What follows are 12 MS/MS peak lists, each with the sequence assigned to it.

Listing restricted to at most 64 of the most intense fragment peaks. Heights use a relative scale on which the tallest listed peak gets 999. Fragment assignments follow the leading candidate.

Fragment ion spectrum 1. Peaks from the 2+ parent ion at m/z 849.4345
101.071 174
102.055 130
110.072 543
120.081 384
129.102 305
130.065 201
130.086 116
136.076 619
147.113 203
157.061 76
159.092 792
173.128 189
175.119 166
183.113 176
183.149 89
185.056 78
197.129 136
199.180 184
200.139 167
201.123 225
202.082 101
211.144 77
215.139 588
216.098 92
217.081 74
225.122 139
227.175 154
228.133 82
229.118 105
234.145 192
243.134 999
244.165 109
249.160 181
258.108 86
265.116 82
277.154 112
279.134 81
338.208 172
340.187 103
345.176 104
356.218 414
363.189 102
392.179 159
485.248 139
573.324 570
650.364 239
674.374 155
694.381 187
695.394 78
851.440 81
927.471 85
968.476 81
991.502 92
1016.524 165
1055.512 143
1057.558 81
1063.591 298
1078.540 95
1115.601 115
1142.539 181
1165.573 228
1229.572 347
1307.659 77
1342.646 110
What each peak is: y(1) +K 147.113, y(2) +S 234.145, y(3) +E 363.189, y(5) +PI 573.324, y(6) +T 674.374, y(8) +FM[Oxidation] 968.476, y(9) +S 1055.512, y(10) +S 1142.539, y(11) +S 1229.572, y(12) +L 1342.646, b(2) +EL 243.134, b(3) +L 356.218, y(1)-H2O 129.102, y(1)-NH3 130.086, y(3)-H2O 345.176, y(10)-CH4SO 1078.540, y(11)-CH4SO 1165.573, b(2)-H2O 225.122, b(3)-H2O 338.208, a(1) 102.055, a(2) 215.139, internal LS-CO 173.128, internal LS-H2O 183.113, internal PI-CO 183.149, internal LL-CO 199.180, internal LS 201.123, internal PI 211.144, internal ES 217.081, internal LL 227.175, internal PIE 340.187, imm F 120.081
Possible identities:
- ELLLSSSFM[Oxidation]TPIESK [99%]
Modified residues: oxidation on M9
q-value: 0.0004

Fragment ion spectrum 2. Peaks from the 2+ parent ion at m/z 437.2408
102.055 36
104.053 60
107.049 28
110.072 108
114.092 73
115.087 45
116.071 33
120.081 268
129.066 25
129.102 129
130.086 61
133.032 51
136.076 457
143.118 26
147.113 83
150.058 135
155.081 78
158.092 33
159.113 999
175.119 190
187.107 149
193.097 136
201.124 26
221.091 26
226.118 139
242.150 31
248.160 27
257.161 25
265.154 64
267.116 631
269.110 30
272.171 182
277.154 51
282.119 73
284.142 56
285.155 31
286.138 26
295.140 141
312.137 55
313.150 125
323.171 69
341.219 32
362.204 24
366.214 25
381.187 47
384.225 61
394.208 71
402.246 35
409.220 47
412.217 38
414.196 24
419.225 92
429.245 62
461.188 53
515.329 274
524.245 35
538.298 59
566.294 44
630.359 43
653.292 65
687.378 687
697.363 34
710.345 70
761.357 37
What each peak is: y(1) +R 175.119, y(3) +QV 402.246, y(4) +L 515.329, y(5) +D 630.359, y(6) +G 687.378, b(2) +SV 187.107, y(1)-NH3 158.092, y(2)-NH3 257.161, b(3)-H2O 226.118, a(2) 159.113, internal GDL 286.138, internal LQV 341.219, internal GDLQ 414.196
Possible identities:
- SVGDLQVR [90%]
Modified residues: none
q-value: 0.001

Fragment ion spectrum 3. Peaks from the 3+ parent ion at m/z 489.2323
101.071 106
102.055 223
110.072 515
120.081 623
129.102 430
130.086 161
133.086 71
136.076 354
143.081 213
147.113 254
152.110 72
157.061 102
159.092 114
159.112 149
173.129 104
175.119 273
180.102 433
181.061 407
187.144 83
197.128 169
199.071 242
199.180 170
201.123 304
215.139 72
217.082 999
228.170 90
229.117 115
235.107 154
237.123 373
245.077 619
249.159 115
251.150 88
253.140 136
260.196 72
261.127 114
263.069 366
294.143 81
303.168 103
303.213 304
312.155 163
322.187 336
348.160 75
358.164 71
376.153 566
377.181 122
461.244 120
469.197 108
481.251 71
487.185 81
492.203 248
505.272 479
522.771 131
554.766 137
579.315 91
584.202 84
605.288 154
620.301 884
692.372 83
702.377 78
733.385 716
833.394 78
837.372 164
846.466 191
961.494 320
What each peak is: y(1) +K 147.113, y(2) +R 303.213, y(2)(2+) 152.110, y(4) +SD 505.272, y(4)(2+) 253.140, y(5) +D 620.301, y(6) +I 733.385, y(7) +I 846.466, y(8) +D 961.494, y(8)(2+) 481.251, y(9)(2+) +M[Oxidation] 554.766, b(2) +DE 245.077, b(3) +I 358.164, y(1)-H2O 129.102, y(1)-NH3 130.086, y(9)-CH4SO(2+) 522.771, b(4)-H2O 487.185, a(2) 217.082, internal IM[Oxidation]D 376.153, imm E 102.055
Possible identities:
- DEIM[Oxidation]DIIDSDRK [99%]
Modified residues: oxidation on M4
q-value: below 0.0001

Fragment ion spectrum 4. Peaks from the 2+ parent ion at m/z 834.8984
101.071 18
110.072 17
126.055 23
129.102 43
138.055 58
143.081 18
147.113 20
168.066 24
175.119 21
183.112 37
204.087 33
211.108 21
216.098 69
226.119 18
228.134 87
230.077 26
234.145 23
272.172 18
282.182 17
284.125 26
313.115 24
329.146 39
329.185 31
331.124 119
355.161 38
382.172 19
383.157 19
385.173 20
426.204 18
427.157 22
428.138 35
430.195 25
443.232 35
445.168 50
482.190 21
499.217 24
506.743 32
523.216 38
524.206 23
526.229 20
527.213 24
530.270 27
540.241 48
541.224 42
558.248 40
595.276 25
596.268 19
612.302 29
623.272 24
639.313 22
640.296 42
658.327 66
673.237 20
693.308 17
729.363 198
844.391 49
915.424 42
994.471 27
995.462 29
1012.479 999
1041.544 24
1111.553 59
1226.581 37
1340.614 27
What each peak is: y(1) +R 175.119, y(2) +P 272.172, y(6) 530.270, y(8) +GA 658.327, y(9) +A 729.363, y(10) +D 844.391, y(11) +A 915.424, y(12) +P 1012.479, y(12)(2+) 506.743, y(13) +V 1111.553, b(2) +LN 228.134, b(3) +T 329.185, b(4) +N 443.232, b(5) +D 558.248, b(13) 1226.581, b(15) +GG 1340.614, y(12)-H2O 994.471, y(12)-NH3 995.462, b(2)-NH3 211.108, b(4)-NH3 426.204, b(5)-H2O 540.241, b(5)-NH3 541.224, b(6)-H2O 639.313, b(6)-NH3 640.296, internal NT 216.098, internal ND 230.077, internal PAD 284.125, internal TND-H2O 313.115, internal NDV 329.146, internal TND 331.124, internal PADA 355.161, internal TNDV 430.195, internal NTND 445.168
Possible identities:
- LNTNDVPADAGASGGGPR [99%]
Modified residues: none
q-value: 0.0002

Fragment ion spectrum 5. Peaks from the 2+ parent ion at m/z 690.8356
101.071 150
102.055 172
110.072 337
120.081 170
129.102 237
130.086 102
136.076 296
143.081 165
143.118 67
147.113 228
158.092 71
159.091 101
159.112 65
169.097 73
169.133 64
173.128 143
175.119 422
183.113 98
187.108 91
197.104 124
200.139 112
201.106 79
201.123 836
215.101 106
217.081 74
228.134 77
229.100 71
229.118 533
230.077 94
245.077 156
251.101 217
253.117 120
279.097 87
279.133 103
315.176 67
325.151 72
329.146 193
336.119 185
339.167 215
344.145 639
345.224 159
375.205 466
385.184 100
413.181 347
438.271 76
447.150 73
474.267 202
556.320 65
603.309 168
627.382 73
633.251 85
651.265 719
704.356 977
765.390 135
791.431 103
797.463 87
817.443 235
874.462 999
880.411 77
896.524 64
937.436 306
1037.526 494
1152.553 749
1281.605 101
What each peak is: y(1) +R 175.119, y(3) +AV 345.224, y(4) +E 474.267, y(5) +E 603.309, y(6) +T 704.356, y(7) +I 817.443, y(8) +G 874.462, y(9) +Y 1037.526, y(10) +D 1152.553, y(11) +E 1281.605, b(2) +VE 229.118, b(3) +D 344.145, y(1)-NH3 158.092, a(2) 201.123, internal ED-CO 217.081, internal ED 245.077, internal DY-CO 251.101, internal DY 279.097, internal DYG 336.119, imm E 102.055, imm Y 136.076
Possible identities:
- VEDYGITEEAVR [99%]
Modified residues: none
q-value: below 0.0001

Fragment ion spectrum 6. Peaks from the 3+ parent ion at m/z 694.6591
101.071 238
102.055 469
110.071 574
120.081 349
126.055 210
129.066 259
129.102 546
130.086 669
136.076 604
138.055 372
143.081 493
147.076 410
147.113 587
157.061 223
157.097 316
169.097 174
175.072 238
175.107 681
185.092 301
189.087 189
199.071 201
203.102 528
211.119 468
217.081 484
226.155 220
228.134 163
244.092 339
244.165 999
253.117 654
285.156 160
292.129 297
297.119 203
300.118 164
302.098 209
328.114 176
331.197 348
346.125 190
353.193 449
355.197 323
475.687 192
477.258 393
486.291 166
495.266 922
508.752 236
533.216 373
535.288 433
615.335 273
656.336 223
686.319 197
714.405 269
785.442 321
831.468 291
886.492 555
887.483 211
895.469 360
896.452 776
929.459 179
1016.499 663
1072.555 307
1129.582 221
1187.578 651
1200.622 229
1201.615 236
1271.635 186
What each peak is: y(1) +K 147.113, y(3) +PS 331.197, y(6) +HST 656.336, y(9) +SSV 929.459, y(10) +S 1016.499, y(10)(2+) 508.752, y(11) +I 1129.582, y(12) +A 1200.622, b(2) +SS 175.072, y(1)-H2O 129.102, y(1)-NH3 130.086, y(3)-H2O(2+) 157.097, b(2)-H2O 157.061, b(3)-H2O 244.092, a(2) 147.076, internal SEE-H2O 328.114, internal SEE 346.125, imm Q 101.071, imm E 102.055, imm H 110.071, imm Y 136.076, y(12) iso1 1201.615
Possible identities:
- SSSEEYQAAISSSVHSTPSK [85%]
- something else [15%]
Modified residues: none
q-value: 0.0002

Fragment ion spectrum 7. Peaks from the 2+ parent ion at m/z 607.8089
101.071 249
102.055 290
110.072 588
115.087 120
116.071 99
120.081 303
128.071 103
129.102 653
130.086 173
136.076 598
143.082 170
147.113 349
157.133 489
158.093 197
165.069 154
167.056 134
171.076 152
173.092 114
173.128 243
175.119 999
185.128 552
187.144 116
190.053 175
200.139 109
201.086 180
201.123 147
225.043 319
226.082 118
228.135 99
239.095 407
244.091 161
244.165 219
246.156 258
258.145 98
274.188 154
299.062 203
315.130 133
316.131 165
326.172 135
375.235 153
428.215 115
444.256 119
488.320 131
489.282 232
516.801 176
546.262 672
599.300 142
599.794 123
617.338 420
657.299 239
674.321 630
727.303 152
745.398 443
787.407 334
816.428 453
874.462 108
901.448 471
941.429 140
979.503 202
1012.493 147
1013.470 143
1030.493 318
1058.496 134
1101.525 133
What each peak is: y(1) +R 175.119, y(2) +A 246.156, y(5) +GNE 546.262, y(6) +Q 674.321, y(7) +L 787.407, y(8) +N 901.448, y(9) +E 1030.493, y(10) +A 1101.525, b(2) +LA 185.128, b(4) +EN 428.215, y(1)-NH3 158.093, y(6)-NH3 657.299, y(9)-NH3 1013.470, a(2) 157.133, parent-NH3(2+) 599.300, internal AEN 315.130, imm Q 101.071, imm E 102.055
Possible identities:
- LAENLQGNEAR [99%]
Modified residues: none
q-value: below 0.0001

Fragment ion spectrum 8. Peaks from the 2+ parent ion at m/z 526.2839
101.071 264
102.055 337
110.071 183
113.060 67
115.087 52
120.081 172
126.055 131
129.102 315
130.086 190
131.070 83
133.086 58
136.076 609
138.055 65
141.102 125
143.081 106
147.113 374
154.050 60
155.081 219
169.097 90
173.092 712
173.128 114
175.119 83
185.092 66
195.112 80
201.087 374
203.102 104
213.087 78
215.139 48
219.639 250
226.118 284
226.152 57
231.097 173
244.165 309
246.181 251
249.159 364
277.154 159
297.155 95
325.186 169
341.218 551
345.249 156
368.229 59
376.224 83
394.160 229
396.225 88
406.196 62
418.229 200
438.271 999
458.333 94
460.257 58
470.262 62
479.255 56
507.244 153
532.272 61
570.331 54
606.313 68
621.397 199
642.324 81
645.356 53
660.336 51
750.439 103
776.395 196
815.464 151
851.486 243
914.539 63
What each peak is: y(1) +K 147.113, y(2) +V 246.181, y(3) +V 345.249, y(4) +L 458.333, y(5) +Y 621.397, y(6) +E 750.439, y(7) +T 851.486, b(2) +AE 201.087, y(1)-H2O 129.102, y(1)-NH3 130.086, a(2) 173.092, internal YLV 376.224, internal TEY 394.160, internal EYL 406.196, internal TEYL 507.244, imm E 102.055, imm Y 136.076
Possible identities:
- AETEYLVVK [90%]
Modified residues: none
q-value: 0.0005

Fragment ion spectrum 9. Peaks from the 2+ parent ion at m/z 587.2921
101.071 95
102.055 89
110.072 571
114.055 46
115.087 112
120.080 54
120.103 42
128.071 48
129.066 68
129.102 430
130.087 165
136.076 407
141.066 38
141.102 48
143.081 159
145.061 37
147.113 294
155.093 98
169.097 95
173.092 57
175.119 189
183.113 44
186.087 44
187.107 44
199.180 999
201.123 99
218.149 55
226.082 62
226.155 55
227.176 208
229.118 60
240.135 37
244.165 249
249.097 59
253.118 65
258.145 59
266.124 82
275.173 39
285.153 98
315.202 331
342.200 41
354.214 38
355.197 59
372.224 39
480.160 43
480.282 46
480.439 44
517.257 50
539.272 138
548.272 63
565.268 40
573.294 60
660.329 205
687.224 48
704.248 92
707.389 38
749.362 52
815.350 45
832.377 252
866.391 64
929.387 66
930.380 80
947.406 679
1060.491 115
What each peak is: y(1) +K 147.113, y(2) +P 244.165, y(3) +Q 372.224, y(5) +SN 573.294, y(6) +S 660.329, y(8) +GD 832.377, y(9) +D 947.406, y(10) +L 1060.491, b(2) +LL 227.176, b(3) +D 342.200, y(1)-H2O 129.102, y(1)-NH3 130.087, y(2)-H2O 226.155, y(3)-H2O 354.214, y(3)-NH3 355.197, y(8)-NH3 815.350, y(9)-H2O 929.387, y(9)-NH3 930.380, a(2) 199.180, internal LD-CO 201.123, internal LD 229.118, imm Q 101.071
Possible identities:
- LLDGDSSNQPK [99%]
Modified residues: none
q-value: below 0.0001

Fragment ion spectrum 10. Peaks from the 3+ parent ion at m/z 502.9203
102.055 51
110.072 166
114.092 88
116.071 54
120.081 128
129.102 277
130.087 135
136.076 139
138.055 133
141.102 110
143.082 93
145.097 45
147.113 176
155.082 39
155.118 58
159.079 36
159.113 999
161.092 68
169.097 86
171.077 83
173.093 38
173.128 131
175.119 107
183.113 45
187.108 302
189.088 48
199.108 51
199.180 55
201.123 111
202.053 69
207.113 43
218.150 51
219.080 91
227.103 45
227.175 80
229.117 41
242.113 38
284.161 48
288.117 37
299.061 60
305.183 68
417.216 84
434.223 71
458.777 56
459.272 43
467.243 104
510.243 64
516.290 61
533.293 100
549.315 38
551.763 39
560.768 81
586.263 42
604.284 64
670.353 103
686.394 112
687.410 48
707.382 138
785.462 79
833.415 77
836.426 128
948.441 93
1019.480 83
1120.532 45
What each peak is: y(1) +K 147.113, y(2) +A 218.150, y(3) +S 305.183, y(4) +E 434.223, y(5) +V 533.293, y(6) +H 670.353, y(7) +Y 833.415, y(7)(2+) 417.216, y(8) +D 948.441, y(9) +A 1019.480, y(9)(2+) 510.243, y(10) +T 1120.532, y(10)(2+) 560.768, y(11)(2+) +S 604.284, b(2) +SV 187.108, y(1)-H2O 129.102, y(1)-NH3 130.087, y(2)-NH3 201.123, y(10)-H2O(2+) 551.763, b(2)-H2O 169.097, a(2) 159.113, internal TA-CO 145.097, internal TA-H2O 155.082, internal ST-CO 161.092, internal ST-H2O 171.077, internal TA 173.093, internal ST 189.088, internal VE 229.117, internal TAD 288.117, imm E 102.055, imm H 110.072, imm Y 136.076
Possible identities:
- SVLSTADYHVESAK [99%]
Modified residues: none
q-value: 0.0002

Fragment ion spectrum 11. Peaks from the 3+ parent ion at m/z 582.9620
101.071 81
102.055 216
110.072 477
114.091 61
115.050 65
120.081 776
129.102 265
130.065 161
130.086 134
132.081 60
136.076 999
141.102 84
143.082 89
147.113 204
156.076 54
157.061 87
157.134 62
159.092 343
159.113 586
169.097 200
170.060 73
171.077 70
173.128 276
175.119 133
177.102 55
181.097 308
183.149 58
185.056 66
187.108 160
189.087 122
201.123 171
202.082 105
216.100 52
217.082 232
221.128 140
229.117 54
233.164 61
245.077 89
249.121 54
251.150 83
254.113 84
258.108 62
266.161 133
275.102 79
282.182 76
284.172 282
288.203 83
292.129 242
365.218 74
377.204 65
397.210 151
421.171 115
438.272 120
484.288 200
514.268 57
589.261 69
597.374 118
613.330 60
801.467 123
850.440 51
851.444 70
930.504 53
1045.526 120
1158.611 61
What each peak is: y(1) +K 147.113, y(2) +H 284.172, y(4) +SI 484.288, y(5) +I 597.374, y(7) +GF 801.467, y(8) +E 930.504, y(9) +D 1045.526, y(10) +L 1158.611, b(2) +YQ 292.129, b(3) +E 421.171, b(5) +PA 589.261, y(1)-H2O 129.102, y(1)-NH3 130.086, y(2)-H2O 266.161, y(9)-H2O(2+) 514.268, b(2)-NH3 275.102, internal PA-CO 141.102, internal PA 169.097, internal IS-CO 173.128, internal IS 201.123, internal DE-CO 217.082, internal LD 229.117, internal DE 245.077, internal IH 251.150, internal QE 258.108, internal PAL 282.182, internal PALD 397.210, imm Q 101.071, imm E 102.055, imm H 110.072, imm F 120.081, imm Y 136.076
Possible identities:
- YQEPALDEGFISIHK [99%]
Modified residues: none
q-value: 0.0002

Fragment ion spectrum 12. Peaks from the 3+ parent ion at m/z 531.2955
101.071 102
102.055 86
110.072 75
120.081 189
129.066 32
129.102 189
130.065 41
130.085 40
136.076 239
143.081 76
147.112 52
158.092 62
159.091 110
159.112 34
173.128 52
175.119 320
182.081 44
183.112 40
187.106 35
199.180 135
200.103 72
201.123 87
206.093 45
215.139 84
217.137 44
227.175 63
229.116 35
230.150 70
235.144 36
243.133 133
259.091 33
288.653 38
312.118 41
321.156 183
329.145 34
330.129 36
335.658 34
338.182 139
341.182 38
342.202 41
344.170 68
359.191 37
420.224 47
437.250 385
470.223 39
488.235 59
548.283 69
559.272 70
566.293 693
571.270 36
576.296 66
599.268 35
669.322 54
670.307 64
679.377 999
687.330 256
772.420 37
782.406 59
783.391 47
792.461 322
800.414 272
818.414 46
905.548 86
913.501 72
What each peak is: y(1) +R 175.119, y(2) +Y 338.182, y(3) +V 437.250, y(4) +E 566.293, y(5) +L 679.377, y(6) +L 792.461, y(7) +L 905.548, b(2) +TK 230.150, b(3) +E 359.191, b(4) +E 488.235, b(5) +A 559.272, b(6) +Q 687.330, b(6)(2+) 344.170, b(7) +L 800.414, b(8) +L 913.501, y(1)-NH3 158.092, y(2)-NH3 321.156, y(3)-NH3 420.224, y(4)-H2O 548.283, b(3)-H2O 341.182, b(4)-H2O 470.223, b(6)-H2O 669.322, b(6)-NH3 670.307, b(6)-NH3(2+) 335.658, b(7)-H2O 782.406, b(7)-NH3 783.391, a(7) 772.420, internal LL-CO 199.180, internal AQ 200.103, internal EV-CO 201.123, internal LE-CO 215.139, internal LL 227.175, internal EV 229.116, internal LE 243.133, internal EE 259.091, internal EEA-H2O 312.118, internal EAQ 329.145, internal EEA 330.129, internal LEV 342.202, imm Q 101.071, imm E 102.055, imm Y 136.076
Possible identities:
- TKEEAQLLLEVYR [99%]
Modified residues: none
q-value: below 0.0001

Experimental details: Sample from Drosophila melanogaster. Digestion protease: trypsin. These are HCD spectra acquired on Q Exactive.